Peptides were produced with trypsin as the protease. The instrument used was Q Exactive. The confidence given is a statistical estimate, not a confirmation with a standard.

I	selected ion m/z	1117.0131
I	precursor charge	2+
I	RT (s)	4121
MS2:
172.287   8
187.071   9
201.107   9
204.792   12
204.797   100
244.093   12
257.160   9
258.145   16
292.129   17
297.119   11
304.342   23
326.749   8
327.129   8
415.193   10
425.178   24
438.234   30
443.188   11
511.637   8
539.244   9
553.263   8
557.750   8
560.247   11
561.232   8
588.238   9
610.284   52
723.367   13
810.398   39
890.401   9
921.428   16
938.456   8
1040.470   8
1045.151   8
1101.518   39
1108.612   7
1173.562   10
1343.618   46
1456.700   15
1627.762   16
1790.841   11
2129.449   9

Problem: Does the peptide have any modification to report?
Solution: The answer is no.

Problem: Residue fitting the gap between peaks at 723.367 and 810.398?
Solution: They sit 87.031 apart, and that matches serine (S) (residue mass 87.032).

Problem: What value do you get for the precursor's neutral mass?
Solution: 2232.012 Da, from (m/z − 1.00728) × 2.

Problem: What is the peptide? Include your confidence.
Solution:
  AGEGGAYGNLGNAYQSLGDYQK (near certain)

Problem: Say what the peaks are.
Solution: 187.07 [int(GE)] | 244.09 [int(GEG)] | 257.16 [y2-H2O] | 258.15 [y2-NH3] | 292.13 [int(YQ)] | 297.12 [b4-H2O] | 415.19 [a6] | 425.18 [b6-H2O] | 438.23 [y3] | 443.19 [b6] | 553.26 [y4] | 588.24 [b7-H2O] | 610.28 [y5] | 723.37 [y6] | 810.40 [y7] | 890.40 [b10] | 921.43 [y8-NH3] | 938.46 [y8] | 1101.52 [y9] | 1343.62 [y12] | 1456.70 [y13] | 1627.76 [y15] | 1790.84 [y16]